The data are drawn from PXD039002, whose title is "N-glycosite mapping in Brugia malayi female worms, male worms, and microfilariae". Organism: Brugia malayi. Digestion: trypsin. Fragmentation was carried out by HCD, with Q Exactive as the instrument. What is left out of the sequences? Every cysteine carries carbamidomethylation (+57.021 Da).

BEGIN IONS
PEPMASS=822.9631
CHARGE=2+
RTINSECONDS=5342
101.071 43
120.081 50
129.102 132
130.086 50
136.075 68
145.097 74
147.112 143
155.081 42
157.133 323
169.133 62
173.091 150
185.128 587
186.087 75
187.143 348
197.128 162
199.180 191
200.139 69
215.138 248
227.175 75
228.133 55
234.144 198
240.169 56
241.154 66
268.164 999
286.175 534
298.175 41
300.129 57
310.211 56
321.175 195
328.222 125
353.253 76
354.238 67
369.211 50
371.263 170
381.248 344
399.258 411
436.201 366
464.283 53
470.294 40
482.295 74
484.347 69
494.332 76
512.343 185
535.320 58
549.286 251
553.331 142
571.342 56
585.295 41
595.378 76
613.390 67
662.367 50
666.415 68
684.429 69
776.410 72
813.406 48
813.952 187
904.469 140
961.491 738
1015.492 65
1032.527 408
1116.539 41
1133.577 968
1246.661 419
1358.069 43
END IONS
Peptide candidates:
1. IATLITAGQNLIDSSK	0.99
Theoretical neutral mass: 1643.9094 Da
Bond coverage: 14 of 15
Neutral mass: 1643.912 Da
Order taken from the database: I1-A2
Assignments:
147.112: y1
234.144: y2
321.175: y3
436.201: y4
549.286: y5
662.367: y6
776.410: y7
904.469: y8
961.491: y9
1032.527: y10
1133.577: y11
1246.661: y12
185.128: b2
286.175: b3
399.258: b4
512.343: b5
613.390: b6
684.429: b7
129.102: y1-H2O
130.086: y1-NH3
1015.492: y10-NH3
1116.539: y11-NH3
268.164: b3-H2O
381.248: b4-H2O
494.332: b5-H2O
595.378: b6-H2O
666.415: b7-H2O
157.133: a2
371.263: a4
484.347: a5
813.952: parent-H2O 2+
145.097: internal AT-CO
155.081: internal AT-H2O
173.091: internal AT
186.087: internal GQ
187.143: internal TL-CO
197.128: internal TL-H2O
199.180: internal LI-CO
200.139: internal NL-CO
215.138: internal TL
227.175: internal LI
228.133: internal NL
300.129: internal GQN
310.211: internal TLI-H2O
328.222: internal TLI
101.071: imm(Q)